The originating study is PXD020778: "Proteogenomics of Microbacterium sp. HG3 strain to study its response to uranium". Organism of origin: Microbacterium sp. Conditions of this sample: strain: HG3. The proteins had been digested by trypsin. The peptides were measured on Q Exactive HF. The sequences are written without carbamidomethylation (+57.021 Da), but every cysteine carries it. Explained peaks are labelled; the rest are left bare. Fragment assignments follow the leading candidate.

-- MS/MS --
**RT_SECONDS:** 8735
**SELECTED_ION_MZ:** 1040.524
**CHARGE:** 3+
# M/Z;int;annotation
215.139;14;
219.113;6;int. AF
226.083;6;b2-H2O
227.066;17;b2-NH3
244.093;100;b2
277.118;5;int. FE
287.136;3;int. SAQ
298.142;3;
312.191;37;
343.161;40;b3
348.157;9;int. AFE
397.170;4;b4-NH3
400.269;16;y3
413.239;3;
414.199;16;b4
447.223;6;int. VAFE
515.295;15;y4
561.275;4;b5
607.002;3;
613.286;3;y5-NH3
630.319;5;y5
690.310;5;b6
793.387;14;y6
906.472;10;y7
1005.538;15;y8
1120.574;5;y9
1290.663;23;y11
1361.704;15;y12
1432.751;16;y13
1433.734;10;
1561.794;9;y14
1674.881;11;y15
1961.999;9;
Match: DQVAFEVAEGISAQLEAAGLDVLYDDRPK
Confidence: possible
Other contenders: DQVAFEVAEGLSAQLEAAGLDVLYDDRPK [possible]
Mass alone cannot separate the I and L versions.
Observed mass: 3118.550 Da